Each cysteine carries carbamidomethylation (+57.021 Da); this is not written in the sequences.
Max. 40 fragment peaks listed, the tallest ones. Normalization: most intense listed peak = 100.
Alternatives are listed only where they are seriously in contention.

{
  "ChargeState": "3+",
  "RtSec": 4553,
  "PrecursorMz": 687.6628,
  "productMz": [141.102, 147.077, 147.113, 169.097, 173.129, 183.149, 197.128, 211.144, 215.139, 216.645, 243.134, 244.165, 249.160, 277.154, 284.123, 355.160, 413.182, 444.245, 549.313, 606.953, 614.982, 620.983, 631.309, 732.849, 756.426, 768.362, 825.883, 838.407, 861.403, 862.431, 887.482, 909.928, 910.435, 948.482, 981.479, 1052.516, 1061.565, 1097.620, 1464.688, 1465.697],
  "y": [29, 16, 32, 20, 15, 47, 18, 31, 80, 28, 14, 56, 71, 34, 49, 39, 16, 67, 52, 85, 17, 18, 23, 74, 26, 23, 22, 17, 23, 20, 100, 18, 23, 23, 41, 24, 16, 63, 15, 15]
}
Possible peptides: {"EIPADAPWEAPHAVEWDK": 0.90}
Calculated monoisotopic mass: 2059.9640 Da | Precursor error: +1.3 ppm | Explained intensity: 42% | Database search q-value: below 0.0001 | Protein: Amine oxidase [flavin-containing] A (MAOA, P21398) | Protein's organism: Bos taurus | Neutral mass: 2059.967 Da | Residues whose order the peaks leave open: E1-I2, P7-E9, P11-D17
Peak assignments:
  147.11 y1
  215.14 a2
  243.13 b2
  284.12 int(PAD)
  355.16 int(PADA)
  413.18 int(PWE)
  606.95 y16³⁺
  732.85 y12²⁺
  768.36 y13²⁺
  825.88 y14²⁺
  861.40 y15²⁺
  909.93 y16²⁺
  910.44 y16²⁺ iso1
  981.48 y8
  1052.52 y9
  1464.69 y12
  1465.70 y12 iso1

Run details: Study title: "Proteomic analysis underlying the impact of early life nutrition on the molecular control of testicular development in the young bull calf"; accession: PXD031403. Organism of origin: Bos taurus. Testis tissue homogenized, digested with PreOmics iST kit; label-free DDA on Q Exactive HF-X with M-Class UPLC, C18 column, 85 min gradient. Conditions of this sample: material: testes parenchyma. Proteins were subjected to digestion with trypsin. Fragment ions were generated by HCD.